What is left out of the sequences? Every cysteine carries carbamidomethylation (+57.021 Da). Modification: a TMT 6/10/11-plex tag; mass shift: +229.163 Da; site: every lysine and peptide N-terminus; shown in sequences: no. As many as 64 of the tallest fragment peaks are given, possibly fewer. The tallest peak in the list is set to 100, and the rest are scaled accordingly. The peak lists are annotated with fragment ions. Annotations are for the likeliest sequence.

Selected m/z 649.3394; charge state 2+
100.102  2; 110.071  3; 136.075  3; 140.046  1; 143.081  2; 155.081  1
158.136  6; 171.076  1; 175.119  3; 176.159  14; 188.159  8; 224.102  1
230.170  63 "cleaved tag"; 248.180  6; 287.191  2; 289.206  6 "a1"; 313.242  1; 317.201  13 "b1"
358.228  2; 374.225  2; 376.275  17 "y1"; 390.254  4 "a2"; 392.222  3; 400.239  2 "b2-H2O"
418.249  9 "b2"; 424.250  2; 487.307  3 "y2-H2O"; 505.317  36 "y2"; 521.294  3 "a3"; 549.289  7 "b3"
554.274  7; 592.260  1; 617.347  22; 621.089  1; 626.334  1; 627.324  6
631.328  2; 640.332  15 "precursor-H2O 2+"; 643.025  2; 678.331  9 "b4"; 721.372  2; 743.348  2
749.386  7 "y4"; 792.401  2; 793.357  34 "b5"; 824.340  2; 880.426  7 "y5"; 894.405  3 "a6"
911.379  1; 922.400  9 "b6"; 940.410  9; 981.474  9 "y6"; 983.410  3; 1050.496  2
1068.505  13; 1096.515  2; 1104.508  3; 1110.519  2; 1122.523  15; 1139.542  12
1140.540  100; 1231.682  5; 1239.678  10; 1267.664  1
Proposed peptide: STMEDEK
Probability correct: 99%
PTMs: only the fixed ones | Chemical formula: C48[13C]8H94N10[15N]2O20S | Calculated monoisotopic mass: 1296.6637 Da | Backbone bonds with an ion: 6 of 6 | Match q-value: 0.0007 | Protein match: Heat shock protein 70 (NEMVEDRAFT_v1g195315, A7T144) | Taxon: Nematostella vectensis | Measured neutral mass: 1296.664 Da

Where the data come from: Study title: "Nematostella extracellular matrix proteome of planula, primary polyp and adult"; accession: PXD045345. The biological material was derived from Nematostella vectensis. Sample details: material: decellularized mesoglea (extracellular matrix). Proteins were proteolysed with trypsin. The experiment used Q Exactive as its mass spectrometer.